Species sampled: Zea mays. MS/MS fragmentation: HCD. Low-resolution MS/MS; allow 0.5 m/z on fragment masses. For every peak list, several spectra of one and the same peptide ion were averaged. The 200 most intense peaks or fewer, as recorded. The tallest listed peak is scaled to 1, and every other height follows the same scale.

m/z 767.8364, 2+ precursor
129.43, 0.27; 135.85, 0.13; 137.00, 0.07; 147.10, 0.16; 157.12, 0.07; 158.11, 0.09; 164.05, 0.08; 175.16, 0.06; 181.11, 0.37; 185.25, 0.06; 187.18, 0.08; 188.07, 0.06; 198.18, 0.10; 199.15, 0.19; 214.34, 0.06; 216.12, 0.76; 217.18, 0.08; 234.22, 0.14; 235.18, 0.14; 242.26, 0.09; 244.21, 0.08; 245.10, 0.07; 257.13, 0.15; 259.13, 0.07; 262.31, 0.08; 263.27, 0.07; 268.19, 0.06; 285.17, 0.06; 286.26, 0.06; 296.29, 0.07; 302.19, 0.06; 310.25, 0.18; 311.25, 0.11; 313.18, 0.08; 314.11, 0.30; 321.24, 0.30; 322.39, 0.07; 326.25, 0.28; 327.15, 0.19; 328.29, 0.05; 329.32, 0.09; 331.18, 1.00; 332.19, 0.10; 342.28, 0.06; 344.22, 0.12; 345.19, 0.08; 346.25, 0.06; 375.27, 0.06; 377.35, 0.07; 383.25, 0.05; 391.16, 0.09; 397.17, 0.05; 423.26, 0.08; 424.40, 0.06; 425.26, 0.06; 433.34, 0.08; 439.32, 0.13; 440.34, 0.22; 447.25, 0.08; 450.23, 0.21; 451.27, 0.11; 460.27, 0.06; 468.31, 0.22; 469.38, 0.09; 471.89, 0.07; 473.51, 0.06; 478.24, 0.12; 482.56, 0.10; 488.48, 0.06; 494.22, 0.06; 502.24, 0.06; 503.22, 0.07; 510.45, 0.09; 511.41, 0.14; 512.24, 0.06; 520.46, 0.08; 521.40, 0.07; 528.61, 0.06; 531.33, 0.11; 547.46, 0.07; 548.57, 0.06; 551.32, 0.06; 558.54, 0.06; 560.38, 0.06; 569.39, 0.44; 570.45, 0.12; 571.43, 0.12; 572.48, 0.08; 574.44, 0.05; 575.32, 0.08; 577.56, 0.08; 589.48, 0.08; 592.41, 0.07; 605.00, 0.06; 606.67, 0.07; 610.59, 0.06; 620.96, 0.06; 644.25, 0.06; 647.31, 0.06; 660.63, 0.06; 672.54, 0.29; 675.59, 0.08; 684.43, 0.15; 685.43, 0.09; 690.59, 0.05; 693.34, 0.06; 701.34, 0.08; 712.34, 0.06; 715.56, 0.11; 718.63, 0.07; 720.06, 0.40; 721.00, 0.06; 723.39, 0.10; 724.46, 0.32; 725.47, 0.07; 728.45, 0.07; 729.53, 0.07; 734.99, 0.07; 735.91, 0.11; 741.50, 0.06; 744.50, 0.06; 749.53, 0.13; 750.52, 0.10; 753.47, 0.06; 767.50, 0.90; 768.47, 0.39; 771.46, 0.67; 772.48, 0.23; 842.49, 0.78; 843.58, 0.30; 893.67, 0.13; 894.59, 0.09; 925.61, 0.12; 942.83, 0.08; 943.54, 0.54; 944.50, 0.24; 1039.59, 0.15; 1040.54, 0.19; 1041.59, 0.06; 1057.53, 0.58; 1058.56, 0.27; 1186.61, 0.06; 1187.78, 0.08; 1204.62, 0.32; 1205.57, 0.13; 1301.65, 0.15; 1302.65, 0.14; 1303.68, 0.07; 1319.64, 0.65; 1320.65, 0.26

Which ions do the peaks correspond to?
y_1 +K = 147.10, y_2 +S = 234.22, y_3 +S = 321.24, y_4 +F = 468.31, y_5 +T = 569.39, y_6 +D = 684.43, y_7 +S = 771.46, y_8 +A = 842.49, y_9 +T = 943.54, y_10 +N = 1057.53, y_11 +F = 1204.62, y_12 +D = 1319.64, y_13++ +Q = 724.46, b_2 +SQ = 216.12, b_3 +D = 331.18, b_4 +F = 478.24, b_5 +N = 592.41, b_6 +T = 693.34, y_5-H2O = 551.32, y_7-H2O = 753.47, y_10-NH3 = 1040.54, b_2-H2O = 198.18, b_2-NH3 = 199.15, b_3-H2O = 313.18, b_3-NH3 = 314.11, b_4-H2O = 460.27, b_5-NH3 = 575.32, a_4 = 450.23, b_12 or y_12-H2O = 1301.65, y_4 iso1 = 469.38, y_5 iso1 = 570.45, y_6 iso1 = 685.43, y_7 iso1 = 772.48, y_8 iso1 = 843.58, y_9 iso1 = 944.50, y_10-NH3 iso1 = 1041.59, y_10 iso1 = 1058.56, y_11 iso1 = 1205.57, y_12 iso1 = 1320.65

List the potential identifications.
SQDFNTASDTFSSK
Confidence in the match: 99%

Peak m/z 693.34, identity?
mz=693.34; ion=b_6; description=the first 6 residues (SQDFNT), charge 1+

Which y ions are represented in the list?
y1, y2, y3, y4, y5, y6, y7, y8, y9, y10, y11, y12 and y13.

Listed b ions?
b2, b3, b4, b5 and b6.

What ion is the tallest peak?
m/z 331.18 represents b_3, namely the first 3 residues (SQD), charge 1+.